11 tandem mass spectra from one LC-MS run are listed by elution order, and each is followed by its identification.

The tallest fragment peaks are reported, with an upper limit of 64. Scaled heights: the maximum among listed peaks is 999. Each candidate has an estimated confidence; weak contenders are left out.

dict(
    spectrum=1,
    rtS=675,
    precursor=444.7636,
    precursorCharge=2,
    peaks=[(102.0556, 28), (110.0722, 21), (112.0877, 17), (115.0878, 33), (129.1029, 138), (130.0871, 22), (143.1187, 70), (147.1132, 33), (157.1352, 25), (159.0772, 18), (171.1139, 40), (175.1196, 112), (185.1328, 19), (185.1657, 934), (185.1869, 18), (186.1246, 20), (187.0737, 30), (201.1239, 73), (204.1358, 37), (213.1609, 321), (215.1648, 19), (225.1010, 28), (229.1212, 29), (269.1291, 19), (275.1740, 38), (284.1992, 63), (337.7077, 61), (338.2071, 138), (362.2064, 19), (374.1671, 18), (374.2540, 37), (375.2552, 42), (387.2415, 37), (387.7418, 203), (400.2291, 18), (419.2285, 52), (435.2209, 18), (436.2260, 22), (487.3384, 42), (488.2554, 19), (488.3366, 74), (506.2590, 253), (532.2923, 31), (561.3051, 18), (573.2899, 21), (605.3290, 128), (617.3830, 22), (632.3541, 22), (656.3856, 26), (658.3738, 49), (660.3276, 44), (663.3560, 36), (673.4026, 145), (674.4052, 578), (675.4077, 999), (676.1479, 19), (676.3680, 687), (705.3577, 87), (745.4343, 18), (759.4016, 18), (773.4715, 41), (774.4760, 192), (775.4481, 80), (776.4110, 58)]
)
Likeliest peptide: LVAVSGSAGK (0.99)
Modified residues: none; Calculated mass: 887.5076 Da; Residues whose order the peaks leave open: L1-V2
Assignments: [(129.1029, "y1-H2O"), (130.0871, "y1-NH3"), (147.1132, "y1"), (185.1657, "a2"), (186.1246, "y2-H2O"), (204.1358, "y2"), (213.1609, "b2"), (275.1740, "y3"), (284.1992, "b3"), (362.2064, "y4"), (419.2285, "y5"), (488.2554, "y6-H2O"), (506.2590, "y6"), (605.3290, "y7"), (676.3680, "y8")]

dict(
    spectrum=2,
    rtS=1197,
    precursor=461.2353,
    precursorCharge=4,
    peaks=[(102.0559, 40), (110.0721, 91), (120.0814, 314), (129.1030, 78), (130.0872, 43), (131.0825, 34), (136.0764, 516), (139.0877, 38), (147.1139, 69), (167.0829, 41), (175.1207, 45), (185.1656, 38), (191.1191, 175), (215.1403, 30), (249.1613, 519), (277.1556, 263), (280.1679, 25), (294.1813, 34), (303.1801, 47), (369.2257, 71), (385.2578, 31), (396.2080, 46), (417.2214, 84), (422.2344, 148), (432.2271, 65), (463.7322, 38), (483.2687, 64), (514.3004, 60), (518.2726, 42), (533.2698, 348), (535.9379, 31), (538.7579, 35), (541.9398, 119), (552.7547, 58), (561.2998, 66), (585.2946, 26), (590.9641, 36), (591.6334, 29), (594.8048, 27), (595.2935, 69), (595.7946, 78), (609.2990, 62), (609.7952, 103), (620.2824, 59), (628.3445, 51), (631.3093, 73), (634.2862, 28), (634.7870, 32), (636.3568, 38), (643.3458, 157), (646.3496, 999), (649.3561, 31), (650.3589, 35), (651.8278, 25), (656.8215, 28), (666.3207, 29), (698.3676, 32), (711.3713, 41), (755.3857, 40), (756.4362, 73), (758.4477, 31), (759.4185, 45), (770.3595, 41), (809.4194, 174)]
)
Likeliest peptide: AFFRPPAEGVDHSHFK (0.90)
Modified residues: none; Calculated mass: 1840.9009 Da; Residues whose order the peaks leave open: F3-E8, G9-V10, D11-H12, S13-H14
Assignments: [(102.0559, "immonium E"), (110.0721, "immonium H"), (120.0814, "immonium F"), (129.1030, "y1-H2O"), (130.0872, "y1-NH3"), (147.1139, "y1"), (191.1191, "a2"), (277.1556, "y2-NH3"), (294.1813, "y2"), (463.7322, "y8^2"), (518.2726, "y4"), (541.9398, "y14^3"), (585.2946, "b11-H2O^2"), (590.9641, "y15^3"), (770.3595, "y6")]

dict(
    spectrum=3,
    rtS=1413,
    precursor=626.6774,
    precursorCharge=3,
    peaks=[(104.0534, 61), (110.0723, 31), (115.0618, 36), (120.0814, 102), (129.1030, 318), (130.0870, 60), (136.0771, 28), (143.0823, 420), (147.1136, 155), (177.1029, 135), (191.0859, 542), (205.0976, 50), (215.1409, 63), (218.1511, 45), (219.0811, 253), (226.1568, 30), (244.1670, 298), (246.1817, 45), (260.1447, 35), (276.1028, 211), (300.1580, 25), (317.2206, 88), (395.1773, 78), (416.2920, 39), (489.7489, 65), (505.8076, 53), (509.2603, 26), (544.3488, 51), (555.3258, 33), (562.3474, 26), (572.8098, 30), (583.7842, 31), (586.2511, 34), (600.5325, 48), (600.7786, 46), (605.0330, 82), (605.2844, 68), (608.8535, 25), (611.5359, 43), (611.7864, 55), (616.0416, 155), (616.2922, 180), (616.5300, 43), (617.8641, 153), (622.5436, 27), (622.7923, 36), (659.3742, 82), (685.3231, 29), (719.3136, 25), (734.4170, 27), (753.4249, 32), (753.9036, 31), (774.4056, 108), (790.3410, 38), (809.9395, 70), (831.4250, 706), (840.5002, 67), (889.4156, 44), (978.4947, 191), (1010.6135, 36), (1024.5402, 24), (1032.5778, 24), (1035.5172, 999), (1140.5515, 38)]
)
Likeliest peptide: MKLDTEKAQVVLYDPK (0.90)
Modified residues: none; Calculated mass: 1876.9968 Da; Residues whose order the peaks leave open: M1-K2, L3-K7, A8-V10, V11-D14
Assignments: [(104.0534, "immonium M"), (129.1030, "y1-H2O"), (130.0870, "y1-NH3"), (136.0771, "immonium Y"), (147.1136, "y1"), (226.1568, "y2-H2O"), (244.1670, "y2"), (260.1447, "b2"), (572.8098, "b10^2"), (734.4170, "y6"), (809.9395, "y14^2"), (1032.5778, "y9")]
Apparently also in the isolation window: SMGFGDDQVAVK (2+, m/z 627.30): b2 219.0811, y2 246.1817, b3 276.1028, y3 317.2206, y4 416.2920, y5 544.3488, y6 659.3742, y7 774.4056, y8 831.4250, y9 978.4947, y10 1035.5172

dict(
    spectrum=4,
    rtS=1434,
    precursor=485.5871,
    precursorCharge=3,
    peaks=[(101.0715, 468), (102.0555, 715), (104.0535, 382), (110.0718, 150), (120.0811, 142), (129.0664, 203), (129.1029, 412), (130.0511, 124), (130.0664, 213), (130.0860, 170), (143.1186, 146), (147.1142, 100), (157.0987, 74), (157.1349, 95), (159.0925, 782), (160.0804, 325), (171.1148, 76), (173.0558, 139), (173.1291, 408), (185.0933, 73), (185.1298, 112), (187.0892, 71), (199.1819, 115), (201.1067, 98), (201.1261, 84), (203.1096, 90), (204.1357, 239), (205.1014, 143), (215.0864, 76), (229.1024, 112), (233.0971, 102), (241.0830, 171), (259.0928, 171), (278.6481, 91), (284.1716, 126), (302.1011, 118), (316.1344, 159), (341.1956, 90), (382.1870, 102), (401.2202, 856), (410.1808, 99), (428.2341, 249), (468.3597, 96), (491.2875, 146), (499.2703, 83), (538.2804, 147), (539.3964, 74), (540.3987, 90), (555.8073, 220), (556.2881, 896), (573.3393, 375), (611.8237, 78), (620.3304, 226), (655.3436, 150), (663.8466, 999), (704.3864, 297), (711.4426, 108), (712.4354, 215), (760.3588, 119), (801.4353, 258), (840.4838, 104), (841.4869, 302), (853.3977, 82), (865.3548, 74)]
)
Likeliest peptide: GASEELRDKFFR (0.90)
Modified residues: none; Calculated mass: 1453.7314 Da; Residues whose order the peaks leave open: G1-A2, L6-R12
Assignments: [(101.0715, "a2"), (102.0555, "immonium E"), (120.0811, "immonium F"), (129.0664, "b2"), (491.2875, "y7^2"), (555.8073, "y8^2"), (620.3304, "y9^2"), (663.8466, "y10^2")]

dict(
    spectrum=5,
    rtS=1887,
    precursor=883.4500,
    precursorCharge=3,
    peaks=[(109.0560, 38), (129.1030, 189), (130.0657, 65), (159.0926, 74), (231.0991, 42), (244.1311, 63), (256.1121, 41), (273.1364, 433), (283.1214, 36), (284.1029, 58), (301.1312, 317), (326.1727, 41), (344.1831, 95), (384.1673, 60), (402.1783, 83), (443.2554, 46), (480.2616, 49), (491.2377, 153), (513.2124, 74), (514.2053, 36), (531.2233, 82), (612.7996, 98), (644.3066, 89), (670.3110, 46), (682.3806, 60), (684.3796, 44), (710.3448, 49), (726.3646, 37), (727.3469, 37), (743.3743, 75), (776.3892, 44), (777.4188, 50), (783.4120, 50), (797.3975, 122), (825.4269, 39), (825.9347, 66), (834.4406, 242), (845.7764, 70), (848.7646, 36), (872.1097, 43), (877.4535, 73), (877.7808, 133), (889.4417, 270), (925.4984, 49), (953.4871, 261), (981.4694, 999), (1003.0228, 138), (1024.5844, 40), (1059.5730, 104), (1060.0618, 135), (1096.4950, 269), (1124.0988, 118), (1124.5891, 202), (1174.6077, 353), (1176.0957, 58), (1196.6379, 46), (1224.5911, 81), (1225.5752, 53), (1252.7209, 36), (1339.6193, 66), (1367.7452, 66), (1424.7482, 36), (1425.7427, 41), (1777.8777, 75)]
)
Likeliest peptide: NWTELVKPEVLDKDPSSTETFGR (0.99)
Modified residues: none; Calculated mass: 2647.3130 Da; Residues whose order the peaks leave open: N1-W2, P8-E9, P15-S17, T18-E19, T20-R23
Assignments: [(159.0926, "immonium W"), (231.0991, "int TE"), (244.1311, "int DK"), (273.1364, "a2"), (283.1214, "b2-H2O"), (284.1029, "b2-NH3"), (301.1312, "b2"), (326.1727, "int PEV"), (344.1831, "int TEL"), (384.1673, "b3-H2O"), (402.1783, "b3"), (443.2554, "int TELV"), (480.2616, "y4"), (491.2377, "y9^2"), (513.2124, "b4-H2O"), (531.2233, "b4"), (612.7996, "y11^2"), (644.3066, "b5"), (670.3110, "y12^2"), (682.3806, "int PEVLDK"), (710.3448, "y6"), (743.3743, "b6"), (776.3892, "y14^2"), (783.4120, "y21^3"), (825.4269, "b14-H2O^2"), (825.9347, "b14-NH3^2"), (834.4406, "b14^2"), (877.4535, "prec-H2O^3"), (877.7808, "prec-NH3^3"), (889.4417, "y16^2"), (953.4871, "y17^2"), (981.4694, "y9"), (1003.0228, "y18^2"), (1059.5730, "y19^2"), (1096.4950, "y10"), (1174.6077, "y21^2"), (1196.6379, "b10"), (1224.5911, "y11"), (1339.6193, "y12"), (1424.7482, "b12"), (1425.7427, "b12 iso1"), (1777.8777, "y16")]

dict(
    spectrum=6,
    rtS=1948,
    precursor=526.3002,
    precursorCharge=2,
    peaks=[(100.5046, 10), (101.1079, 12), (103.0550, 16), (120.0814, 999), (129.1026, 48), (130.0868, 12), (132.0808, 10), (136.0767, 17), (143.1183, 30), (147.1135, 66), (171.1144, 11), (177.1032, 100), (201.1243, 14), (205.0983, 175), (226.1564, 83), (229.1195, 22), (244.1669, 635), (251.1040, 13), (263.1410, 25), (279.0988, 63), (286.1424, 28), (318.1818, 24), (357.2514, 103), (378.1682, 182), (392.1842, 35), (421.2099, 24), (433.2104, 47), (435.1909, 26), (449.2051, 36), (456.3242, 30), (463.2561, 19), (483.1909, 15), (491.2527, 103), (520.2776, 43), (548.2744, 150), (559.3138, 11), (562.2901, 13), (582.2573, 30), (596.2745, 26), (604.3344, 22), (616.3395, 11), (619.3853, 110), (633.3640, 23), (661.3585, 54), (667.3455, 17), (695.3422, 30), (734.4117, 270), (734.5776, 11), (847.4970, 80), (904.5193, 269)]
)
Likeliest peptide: FGIDYVIPK (0.99)
Modified residues: none; Calculated mass: 1050.5750 Da; Residues whose order the peaks leave open: none
Assignments: [(101.1079, "immonium K"), (120.0814, "immonium F"), (129.1026, "y1-H2O"), (130.0868, "y1-NH3"), (136.0767, "immonium Y"), (143.1183, "int GI-CO"), (147.1135, "y1"), (171.1144, "int GI"), (177.1032, "a2"), (201.1243, "int ID-CO"), (205.0983, "b2"), (226.1564, "y2-H2O"), (229.1195, "int ID"), (244.1669, "y2"), (251.1040, "int DY-CO"), (263.1410, "int YV"), (279.0988, "int DY"), (286.1424, "int GID"), (318.1818, "b3"), (357.2514, "y3"), (378.1682, "int DYV"), (392.1842, "int IDY"), (433.2104, "b4"), (449.2051, "int GIDY"), (456.3242, "y4"), (491.2527, "int IDYV"), (596.2745, "b5"), (619.3853, "y5"), (667.3455, "a6"), (695.3422, "b6"), (734.4117, "y6"), (847.4970, "y7"), (904.5193, "y8")]

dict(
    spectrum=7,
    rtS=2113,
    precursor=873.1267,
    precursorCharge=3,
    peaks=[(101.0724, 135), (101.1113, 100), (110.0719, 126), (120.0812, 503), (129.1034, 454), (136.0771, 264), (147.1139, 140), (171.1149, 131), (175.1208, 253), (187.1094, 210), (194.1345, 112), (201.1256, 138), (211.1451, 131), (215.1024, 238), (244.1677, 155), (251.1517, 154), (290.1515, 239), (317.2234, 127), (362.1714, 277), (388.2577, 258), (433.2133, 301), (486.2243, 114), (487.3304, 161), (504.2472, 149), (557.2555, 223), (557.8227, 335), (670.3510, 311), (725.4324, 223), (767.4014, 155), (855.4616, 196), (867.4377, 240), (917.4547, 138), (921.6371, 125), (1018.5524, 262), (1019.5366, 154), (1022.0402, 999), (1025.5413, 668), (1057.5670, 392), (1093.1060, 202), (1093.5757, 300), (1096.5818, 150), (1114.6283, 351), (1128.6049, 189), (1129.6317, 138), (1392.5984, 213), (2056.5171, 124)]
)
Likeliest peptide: DVFAAAPLVSLGGADHAPGPVSEAAAAR (0.90)
Modified residues: none; Calculated mass: 2616.3296 Da; Residues whose order the peaks leave open: D1-V2, P7-V9, S10-H16, P18-A27
Assignments: [(110.0719, "immonium H"), (120.0812, "immonium F"), (171.1149, "int LG"), (175.1208, "y1"), (187.1094, "a2"), (201.1256, "int SL"), (211.1451, "int PL"), (215.1024, "b2"), (290.1515, "int FAA"), (362.1714, "b3"), (433.2133, "b4"), (504.2472, "b5"), (767.4014, "b8-H2O"), (867.4377, "y19^2"), (1022.0402, "y22^2"), (1025.5413, "y11"), (1057.5670, "y23^2"), (1096.5818, "y12"), (1128.6049, "y25^2")]

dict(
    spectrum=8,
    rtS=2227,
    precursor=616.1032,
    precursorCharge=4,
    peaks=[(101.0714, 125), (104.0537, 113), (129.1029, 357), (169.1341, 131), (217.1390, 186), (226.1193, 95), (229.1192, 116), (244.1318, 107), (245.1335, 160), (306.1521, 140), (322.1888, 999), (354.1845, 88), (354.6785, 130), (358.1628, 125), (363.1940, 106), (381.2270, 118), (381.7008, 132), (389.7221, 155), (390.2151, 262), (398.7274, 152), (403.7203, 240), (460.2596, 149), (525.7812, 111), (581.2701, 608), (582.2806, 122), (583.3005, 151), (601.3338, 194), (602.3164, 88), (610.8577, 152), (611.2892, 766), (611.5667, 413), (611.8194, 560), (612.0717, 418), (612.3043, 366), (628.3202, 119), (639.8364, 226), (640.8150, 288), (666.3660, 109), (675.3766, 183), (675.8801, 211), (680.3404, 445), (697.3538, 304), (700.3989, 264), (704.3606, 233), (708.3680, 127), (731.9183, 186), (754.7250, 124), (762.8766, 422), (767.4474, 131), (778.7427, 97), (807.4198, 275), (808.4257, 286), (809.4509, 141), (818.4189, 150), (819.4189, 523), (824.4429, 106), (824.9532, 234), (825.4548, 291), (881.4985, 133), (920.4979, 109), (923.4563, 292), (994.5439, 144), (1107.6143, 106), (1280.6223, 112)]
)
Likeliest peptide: TKQATAVLDALELLDGEKIAPHK (0.90)
Modified residues: none; Calculated mass: 2460.3588 Da; Residues whose order the peaks leave open: T1-A6, D15-A20, P21-K23
Assignments: [(101.0714, "immonium Q"), (129.1029, "y1-H2O"), (381.2270, "y3"), (398.7274, "b8-NH3^2"), (601.3338, "b6"), (610.8577, "y11^2"), (666.3660, "y12-H2O^2"), (675.3766, "y12^2"), (675.8801, "y12^2 iso1"), (700.3989, "b7"), (731.9183, "y13^2"), (767.4474, "y14^2"), (824.9532, "y15^2"), (825.4548, "y15^2 iso1"), (881.4985, "y16^2"), (994.5439, "y9"), (1107.6143, "y10")]
Apparently also in the isolation window: QAGTRNPVIMLDEIDKVGSDFR (4+, m/z 616.07): y2 322.1888, y5 581.2701, b6 628.3202, y6 680.3404, b8 824.4429, y11 1280.6223

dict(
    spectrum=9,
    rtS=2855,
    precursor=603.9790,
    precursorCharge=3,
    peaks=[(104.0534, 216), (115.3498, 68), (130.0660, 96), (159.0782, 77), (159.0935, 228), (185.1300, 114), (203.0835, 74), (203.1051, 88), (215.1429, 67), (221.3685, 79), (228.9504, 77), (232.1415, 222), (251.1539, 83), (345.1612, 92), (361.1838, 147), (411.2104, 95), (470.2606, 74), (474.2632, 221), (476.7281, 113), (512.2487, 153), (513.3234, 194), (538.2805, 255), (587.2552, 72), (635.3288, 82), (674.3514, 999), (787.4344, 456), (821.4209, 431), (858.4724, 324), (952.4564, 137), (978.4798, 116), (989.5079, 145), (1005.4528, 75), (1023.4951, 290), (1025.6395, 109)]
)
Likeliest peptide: LHWTPWMALAEIEGR (0.99)
Modified residues: none; Calculated mass: 1808.9032 Da; Residues whose order the peaks leave open: L1-H2, W3-T4, A10-E11, G14-R15
Assignments: [(104.0534, "immonium M"), (159.0935, "immonium W"), (185.1300, "int AL"), (232.1415, "y2"), (251.1539, "b2"), (361.1838, "y3"), (411.2104, "b6^2"), (474.2632, "y4"), (476.7281, "b7^2"), (512.2487, "b8^2"), (538.2805, "b4"), (635.3288, "b5"), (674.3514, "y6"), (787.4344, "y7"), (821.4209, "b6"), (858.4724, "y8"), (952.4564, "b7"), (989.5079, "y9"), (1023.4951, "b8")]

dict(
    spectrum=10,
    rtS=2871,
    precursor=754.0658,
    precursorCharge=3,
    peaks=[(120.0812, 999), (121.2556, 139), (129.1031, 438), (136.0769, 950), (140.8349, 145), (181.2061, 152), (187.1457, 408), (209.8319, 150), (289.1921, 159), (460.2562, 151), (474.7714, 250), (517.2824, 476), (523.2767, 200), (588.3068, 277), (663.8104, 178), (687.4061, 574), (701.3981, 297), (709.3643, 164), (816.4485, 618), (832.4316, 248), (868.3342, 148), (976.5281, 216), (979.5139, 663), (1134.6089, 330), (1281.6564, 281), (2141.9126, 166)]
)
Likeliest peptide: YFERLPGLSAFYEGIVEAAK (0.90)
Modified residues: none; Calculated mass: 2259.1576 Da; Residues whose order the peaks leave open: Y1-L5, P6-L8, S9-A10, G14-E17, A18-K20
Assignments: [(120.0812, "immonium F"), (129.1031, "y1-H2O"), (136.0769, "immonium Y"), (289.1921, "y3"), (523.2767, "b9-H2O^2"), (687.4061, "y7"), (709.3643, "b5"), (816.4485, "y8"), (976.5281, "b8"), (979.5139, "y9"), (1134.6089, "b10"), (1281.6564, "b11")]

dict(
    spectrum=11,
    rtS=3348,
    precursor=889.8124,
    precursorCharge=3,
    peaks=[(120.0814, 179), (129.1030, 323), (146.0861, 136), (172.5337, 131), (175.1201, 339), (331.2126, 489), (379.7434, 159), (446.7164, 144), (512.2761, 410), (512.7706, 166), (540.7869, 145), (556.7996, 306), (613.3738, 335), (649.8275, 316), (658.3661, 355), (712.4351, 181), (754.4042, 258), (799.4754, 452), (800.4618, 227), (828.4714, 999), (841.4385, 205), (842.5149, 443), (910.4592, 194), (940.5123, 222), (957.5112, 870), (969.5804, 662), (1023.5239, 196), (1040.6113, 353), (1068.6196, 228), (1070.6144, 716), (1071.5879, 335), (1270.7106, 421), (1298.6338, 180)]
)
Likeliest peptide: SHLMSVVSSLAADVSLLEGLNNVGVR (0.90)
Modified residues: none; Calculated mass: 2666.4061 Da; Residues whose order the peaks leave open: S1-V7, S9-A11, A12-D13, S15-L16, G19-L20, N21-V23, G24-V25
Assignments: [(175.1201, "y1"), (331.2126, "y3"), (512.2761, "b10-H2O^2"), (556.7996, "b11^2"), (649.8275, "b13^2"), (658.3661, "y6"), (754.4042, "b7"), (828.4714, "y8"), (841.4385, "b8"), (910.4592, "b9-H2O"), (957.5112, "y9"), (1023.5239, "b10-H2O"), (1070.6144, "y10"), (1270.7106, "y12"), (1298.6338, "b13")]
Apparently also in the isolation window: MLKDVLSPALIQSMVAGLSVPDLIR (3+, m/z 889.51): y5 613.3738, y6 712.4351, y7 799.4754, y9 969.5804, y10 1040.6113, b10 1068.6196

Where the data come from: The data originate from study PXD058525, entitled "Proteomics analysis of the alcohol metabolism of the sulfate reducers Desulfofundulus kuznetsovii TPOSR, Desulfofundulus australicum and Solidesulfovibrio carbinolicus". Proteolysis: trypsin. Mass spectrometer Orbitrap Exploris 480, fragmentation HCD.